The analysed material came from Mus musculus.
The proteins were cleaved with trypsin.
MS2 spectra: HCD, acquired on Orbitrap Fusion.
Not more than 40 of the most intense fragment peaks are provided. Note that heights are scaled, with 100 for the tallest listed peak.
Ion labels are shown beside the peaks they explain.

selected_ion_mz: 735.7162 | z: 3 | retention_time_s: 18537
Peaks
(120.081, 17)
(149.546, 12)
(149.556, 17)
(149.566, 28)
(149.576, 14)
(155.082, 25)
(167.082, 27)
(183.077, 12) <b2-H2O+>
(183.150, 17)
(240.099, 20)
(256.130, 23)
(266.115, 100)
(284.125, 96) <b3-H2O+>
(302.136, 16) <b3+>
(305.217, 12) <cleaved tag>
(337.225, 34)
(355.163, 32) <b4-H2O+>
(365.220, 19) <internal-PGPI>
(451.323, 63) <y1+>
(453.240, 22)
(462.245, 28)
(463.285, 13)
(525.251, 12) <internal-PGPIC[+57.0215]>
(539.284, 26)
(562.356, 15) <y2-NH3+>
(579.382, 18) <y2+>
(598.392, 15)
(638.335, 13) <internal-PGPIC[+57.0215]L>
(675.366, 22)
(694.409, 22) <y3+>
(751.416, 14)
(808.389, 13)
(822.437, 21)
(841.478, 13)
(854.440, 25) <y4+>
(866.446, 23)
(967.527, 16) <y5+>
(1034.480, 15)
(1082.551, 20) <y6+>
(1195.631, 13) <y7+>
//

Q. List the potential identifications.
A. [+42.0106]-GTTAPGPIC[+57.0215]LLDLC[+57.0215]DQK[+304.2071] [very high]